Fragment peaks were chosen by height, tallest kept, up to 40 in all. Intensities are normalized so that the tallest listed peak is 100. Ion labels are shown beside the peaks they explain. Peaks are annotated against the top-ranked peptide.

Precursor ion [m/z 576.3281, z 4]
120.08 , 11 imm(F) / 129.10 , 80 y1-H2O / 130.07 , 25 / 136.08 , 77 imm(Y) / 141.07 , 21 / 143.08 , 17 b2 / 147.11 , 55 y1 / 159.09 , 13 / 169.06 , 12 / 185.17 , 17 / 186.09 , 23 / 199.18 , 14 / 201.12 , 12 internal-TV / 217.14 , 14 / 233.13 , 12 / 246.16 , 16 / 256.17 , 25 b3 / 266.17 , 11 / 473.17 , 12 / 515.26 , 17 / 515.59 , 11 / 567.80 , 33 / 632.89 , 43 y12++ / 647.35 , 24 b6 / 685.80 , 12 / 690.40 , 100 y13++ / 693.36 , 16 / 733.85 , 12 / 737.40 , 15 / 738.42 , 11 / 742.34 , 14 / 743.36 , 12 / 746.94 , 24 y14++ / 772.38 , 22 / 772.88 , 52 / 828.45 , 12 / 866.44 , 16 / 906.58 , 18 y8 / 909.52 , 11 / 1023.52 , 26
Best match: AALLYDYLDGSTLFKGTVVKK [90%]
Elemental formula: C108H172N24O31
Mass error: +9.2 ppm
Bonds covered: 8 of 20
Protein: Phosphoserine aminotransferase (serC, A0A8S0XUR1)
Location: 268-288
Precursor neutral mass: 2301.283 Da
Order taken from the database: L4-D6, G10-L13, F14-K20

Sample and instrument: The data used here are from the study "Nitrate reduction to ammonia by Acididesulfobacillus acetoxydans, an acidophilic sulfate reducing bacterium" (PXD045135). The sample is from Acididesulfobacillus acetoxydans. Conditions of this sample: strain: DSM 29876; material: cells; medium: anoxic basal medium with glycerol and yeast extract; time: mid-exponential phase; treatment: sulfate as electron acceptor (20 mM sulfate). Peptides were produced with trypsin as the protease. Measured on Orbitrap Exploris 480 (HCD).